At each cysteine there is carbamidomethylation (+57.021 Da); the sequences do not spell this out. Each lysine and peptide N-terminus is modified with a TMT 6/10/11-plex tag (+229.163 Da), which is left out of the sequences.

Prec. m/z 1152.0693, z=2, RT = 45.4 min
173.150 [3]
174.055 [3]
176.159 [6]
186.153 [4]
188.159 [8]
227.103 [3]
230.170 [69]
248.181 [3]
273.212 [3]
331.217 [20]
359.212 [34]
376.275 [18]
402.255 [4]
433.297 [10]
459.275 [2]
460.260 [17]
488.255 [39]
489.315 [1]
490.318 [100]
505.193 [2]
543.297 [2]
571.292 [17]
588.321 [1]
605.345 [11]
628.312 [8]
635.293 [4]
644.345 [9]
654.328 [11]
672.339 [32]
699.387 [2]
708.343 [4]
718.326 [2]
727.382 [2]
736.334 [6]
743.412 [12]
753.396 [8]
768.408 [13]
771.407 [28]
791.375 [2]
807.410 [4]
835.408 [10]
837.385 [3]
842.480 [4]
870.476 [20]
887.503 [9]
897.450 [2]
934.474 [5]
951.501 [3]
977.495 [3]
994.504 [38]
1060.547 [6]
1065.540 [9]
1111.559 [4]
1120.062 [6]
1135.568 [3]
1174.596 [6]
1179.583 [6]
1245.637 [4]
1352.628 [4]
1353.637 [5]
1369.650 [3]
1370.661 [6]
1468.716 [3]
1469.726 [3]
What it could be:
1. EEM(+15.99)TVVW(+3.99)NAPEYDGGK, fairly confident
Molecular formula: C95[13C]8H157N21[15N]2O34S
Theoretical neutral mass: 2302.1193 Da
Matched intensity: 81%
Bonds covered: 15 of 15
Protein match: Titin (Ttn, A2ASS6)
Species: Mus musculus
Observed mass: 2302.124 Da
Order not fixed by the main ion series: none
Peak labels:
227.103: internal-PE
230.170: cleaved tag
331.217: a1
359.212: b1
376.275: y1
433.297: y2
460.260: a2
488.255: b2
490.318: y3
505.193: internal-PEYD
571.292: b3-CH4SO
588.321: y4-NH3
605.345: y4
635.293: b3
672.339: b4-CH4SO
708.343: a4
718.326: b4-H2O
736.334: b4
768.408: y5
771.407: b5-CH4SO
807.410: a5
835.408: b5
870.476: b6-CH4SO
897.450: y6
934.474: b6
994.504: y7
1060.547: b7-CH4SO
1065.540: y8
1120.062: precursor-CH4SO^2+
1174.596: b8-CH4SO
1179.583: y9
1245.637: b9-CH4SO
1352.628: y10-NH3
1353.637: y10-NH3 iso1
1369.650: y10
1468.716: y11
1469.726: y11 iso1

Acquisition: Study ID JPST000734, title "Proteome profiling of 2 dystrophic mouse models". The analysed material came from Mus musculus. The sample: strain: C57BL/6 background; material: tibialis anterior muscle; health: mixed: healthy and Duchenne muscular dystrophy models; time: 16 weeks of age; multiplexed genotypes: wild type, mdx, mdx52 (3 mice each); fraction: IEF fraction 15. The digesting enzyme was trypsin. Note that the data were acquired on Q Exactive with HCD fragmentation.